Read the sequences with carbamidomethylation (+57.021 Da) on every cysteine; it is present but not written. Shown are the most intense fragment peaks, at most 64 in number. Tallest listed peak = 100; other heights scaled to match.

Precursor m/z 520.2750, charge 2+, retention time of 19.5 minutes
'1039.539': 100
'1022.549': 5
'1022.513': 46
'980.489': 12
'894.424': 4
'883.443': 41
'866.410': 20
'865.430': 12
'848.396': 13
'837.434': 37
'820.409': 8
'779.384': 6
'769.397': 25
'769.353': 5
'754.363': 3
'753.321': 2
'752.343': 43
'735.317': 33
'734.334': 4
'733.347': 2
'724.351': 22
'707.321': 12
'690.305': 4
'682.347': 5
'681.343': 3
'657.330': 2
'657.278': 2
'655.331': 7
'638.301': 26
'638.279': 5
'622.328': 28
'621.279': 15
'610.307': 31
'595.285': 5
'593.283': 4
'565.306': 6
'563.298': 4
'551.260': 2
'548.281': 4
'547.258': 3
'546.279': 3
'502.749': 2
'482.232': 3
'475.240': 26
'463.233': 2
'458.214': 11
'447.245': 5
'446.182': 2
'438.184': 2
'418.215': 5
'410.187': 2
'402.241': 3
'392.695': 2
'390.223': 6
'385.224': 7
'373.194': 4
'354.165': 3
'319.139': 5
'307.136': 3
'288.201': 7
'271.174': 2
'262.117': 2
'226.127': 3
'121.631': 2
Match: RNFGYNLR (99%)
Mods: none
Bond coverage: 7 of 7
Observed mass: 1038.535 Da
Matched peaks: {"int(NF)": 262.117, "y2-NH3+": 271.174, "y2+": 288.201, "int(NFG)": 319.139, "y3-NH3+": 385.224, "a3+": 390.223, "y3+": 402.241, "b3+": 418.215, "a4+": 447.245, "b4-NH3+": 458.214, "b4+": 475.240, "y4-NH3+": 548.281, "y4+": 565.306, "a5+": 610.307, "b5-NH3+": 621.279, "y5+": 622.328, "b5+": 638.301, "a6+": 724.351, "b6-H2O+": 734.334, "b6-NH3+": 735.317, "b6+": 752.343, "y6+": 769.397, "a7+": 837.434, "b7-NH3+": 848.396, "b7+": 865.430, "y7-NH3+": 866.410, "y7+": 883.443, "parent+": 1039.539}

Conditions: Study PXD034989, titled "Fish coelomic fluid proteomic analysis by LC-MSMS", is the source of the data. Protease for the digest: trypsin. MS instrument: timsTOF Pro.